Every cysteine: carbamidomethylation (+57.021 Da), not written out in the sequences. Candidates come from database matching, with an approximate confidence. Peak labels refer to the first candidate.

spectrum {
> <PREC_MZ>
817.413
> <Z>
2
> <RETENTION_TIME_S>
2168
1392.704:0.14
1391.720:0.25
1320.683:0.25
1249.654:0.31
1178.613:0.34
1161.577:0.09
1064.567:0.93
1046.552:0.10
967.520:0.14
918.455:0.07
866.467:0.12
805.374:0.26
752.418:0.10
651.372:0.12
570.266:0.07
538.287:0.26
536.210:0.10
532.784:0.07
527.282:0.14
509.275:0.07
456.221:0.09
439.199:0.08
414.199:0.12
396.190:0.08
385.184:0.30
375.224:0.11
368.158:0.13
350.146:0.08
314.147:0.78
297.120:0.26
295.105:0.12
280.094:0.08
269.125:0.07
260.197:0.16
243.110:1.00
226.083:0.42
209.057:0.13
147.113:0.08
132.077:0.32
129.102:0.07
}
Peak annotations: y_1 at 147.113; y_2 at 260.197; y_3 at 375.224; y_4 at 538.287; y_5 at 651.372; y_6 at 752.418; y_7 at 866.467; y_8 at 967.520; y_9 at 1064.567; y_9(2+) at 532.784; y_10 at 1178.613; y_11 at 1249.654; y_12 at 1320.683; y_13 at 1391.720; b_2 at 243.110; b_3 at 314.147; b_4 at 385.184; b_5 at 456.221; b_6 at 570.266; y_1-18 at 129.102; y_9-18 at 1046.552; y_10-17 at 1161.577; b_2-17 at 226.083; b_3-17 at 297.120; b_4-17 at 368.158; b_5-17 at 439.199; int(PTNT) at 414.199; int(PTNTI) at 527.282
Likeliest peptide: NQAAANPTNTIYDIK (prob. 99%)
Modifications: none
Formula: C70H112N20O25

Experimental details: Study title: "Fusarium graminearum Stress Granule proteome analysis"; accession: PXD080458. Sample from Fusarium graminearum. Sample conditions: extract: stress granule-enriched fraction. The digest was prepared with trypsin. Instrument: Q Exactive.